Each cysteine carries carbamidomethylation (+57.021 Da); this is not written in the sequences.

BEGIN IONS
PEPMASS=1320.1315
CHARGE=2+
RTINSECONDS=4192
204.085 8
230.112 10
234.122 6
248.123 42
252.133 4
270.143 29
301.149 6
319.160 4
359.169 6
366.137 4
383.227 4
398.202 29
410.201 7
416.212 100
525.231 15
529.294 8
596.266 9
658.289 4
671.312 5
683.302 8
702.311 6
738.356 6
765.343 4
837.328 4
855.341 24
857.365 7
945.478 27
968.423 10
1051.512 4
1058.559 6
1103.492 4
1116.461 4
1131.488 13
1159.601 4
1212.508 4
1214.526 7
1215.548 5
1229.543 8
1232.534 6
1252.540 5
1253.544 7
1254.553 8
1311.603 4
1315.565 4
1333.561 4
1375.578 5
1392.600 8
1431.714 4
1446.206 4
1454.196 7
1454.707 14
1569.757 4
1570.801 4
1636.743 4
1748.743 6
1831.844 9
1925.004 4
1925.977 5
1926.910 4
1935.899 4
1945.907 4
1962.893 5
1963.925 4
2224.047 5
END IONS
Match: NFPPSQDASGDLYTTSSQLTLPATQ
Probability: 90%
Monoisotopic mass: 2638.2399 Da
Precursor error: +3.3 ppm
Share of listed intensity explained: 54%
Bonds covered: 9 of 24
Neutral mass: 2638.248 Da
Order taken from the database: N1-P3, P4-Q6, D7-D11, T14-T20, T24-Q25
Explained peaks:
- 230.11: y(2)-H2O
- 234.12: a(2)
- 248.12: y(2)
- 252.13: internal PAT-H2O
- 270.14: internal PAT
- 301.15: y(3)-H2O
- 319.16: y(3)
- 359.17: b(3)
- 383.23: internal TLPA
- 398.20: y(4)-H2O
- 410.20: internal PPSQ
- 416.21: y(4)
- 525.23: internal PPSQD
- 529.29: y(5)
- 596.27: internal PPSQDA
- 671.31: b(6)
- 1116.46: b(11)
- 1212.51: b(12)-NH3
- 1229.54: b(12)
- 1311.60: parent-NH3++
- 1375.58: b(13)-NH3
- 1392.60: b(13)
- 2224.05: b(21)

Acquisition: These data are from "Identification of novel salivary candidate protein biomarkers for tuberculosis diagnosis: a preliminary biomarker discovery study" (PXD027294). Organism: Homo sapiens. Conditions of this sample: material: saliva. Proteins were subjected to digestion with trypsin. Instrument: Q Exactive (fragmentation by HCD).